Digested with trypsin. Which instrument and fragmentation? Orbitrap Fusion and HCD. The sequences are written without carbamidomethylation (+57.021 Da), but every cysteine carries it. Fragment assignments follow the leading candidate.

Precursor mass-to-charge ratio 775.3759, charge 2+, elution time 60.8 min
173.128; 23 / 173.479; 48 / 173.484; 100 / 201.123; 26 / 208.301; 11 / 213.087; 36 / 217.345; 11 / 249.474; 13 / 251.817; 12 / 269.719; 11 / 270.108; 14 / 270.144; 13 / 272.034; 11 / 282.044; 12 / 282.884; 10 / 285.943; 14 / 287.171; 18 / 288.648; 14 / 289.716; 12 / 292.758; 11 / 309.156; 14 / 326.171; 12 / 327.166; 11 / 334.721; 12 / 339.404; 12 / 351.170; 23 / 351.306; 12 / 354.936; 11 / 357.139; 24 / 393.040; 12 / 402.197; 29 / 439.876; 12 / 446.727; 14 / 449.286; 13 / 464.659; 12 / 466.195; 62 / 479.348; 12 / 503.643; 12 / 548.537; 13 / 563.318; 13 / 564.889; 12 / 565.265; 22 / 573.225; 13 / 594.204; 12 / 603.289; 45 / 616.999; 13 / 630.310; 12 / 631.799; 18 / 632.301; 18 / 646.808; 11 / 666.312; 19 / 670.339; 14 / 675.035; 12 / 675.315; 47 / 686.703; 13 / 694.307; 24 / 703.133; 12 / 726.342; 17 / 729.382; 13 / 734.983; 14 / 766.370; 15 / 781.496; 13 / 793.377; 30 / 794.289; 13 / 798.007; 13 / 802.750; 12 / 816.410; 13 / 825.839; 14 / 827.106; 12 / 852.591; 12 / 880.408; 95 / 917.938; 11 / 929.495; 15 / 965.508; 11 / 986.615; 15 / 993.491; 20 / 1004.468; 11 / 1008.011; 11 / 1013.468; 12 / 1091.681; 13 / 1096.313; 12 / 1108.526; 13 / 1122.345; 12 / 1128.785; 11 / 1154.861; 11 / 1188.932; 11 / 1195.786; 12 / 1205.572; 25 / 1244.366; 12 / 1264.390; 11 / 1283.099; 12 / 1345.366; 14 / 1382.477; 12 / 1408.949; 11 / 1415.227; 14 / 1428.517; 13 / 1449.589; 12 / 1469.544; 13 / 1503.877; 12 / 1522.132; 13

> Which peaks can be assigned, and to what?
173.128 = a2; 201.123 = b2; 270.108 = internal-GPD; 270.144 = b3-H2O; 287.171 = y3-CH4SO; 326.171 = internal-PDL; 327.166 = b4-H2O; 351.170 = y3; 357.139 = internal-SGPD; 402.197 = y4-CH4SO; 466.195 = y4; 565.265 = y5; 603.289 = y11^2; 630.310 = y6-CH4SO; 631.799 = y12^2; 632.301 = y12^2 13C; 666.312 = y13-H2O^2; 670.339 = b7; 675.315 = y13^2; 694.307 = y6; 729.382 = y7-CH4SO; 766.370 = p-H2O^2; 793.377 = y7; 816.410 = y8-CH4SO; 880.408 = y8; 929.495 = y9-CH4SO; 993.491 = y9; 1108.526 = y10; 1205.572 = y11

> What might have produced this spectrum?
VTSGPDLSVEVN(+0.98)GM(+15.99)K - secure

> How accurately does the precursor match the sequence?
The expected m/z is 775.3743, making the error +2.0 ppm.

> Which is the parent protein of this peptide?
dihydropyrimidine dehydrogenase (NADP(+)) (CHLRE_13g578750v5, A0A2K3D064), residues 55 to 69.

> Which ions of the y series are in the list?
y3, y4, y5, y6, y7, y8, y9, y10, y11, y12 and y13.

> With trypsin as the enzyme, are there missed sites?
The peptide contains none.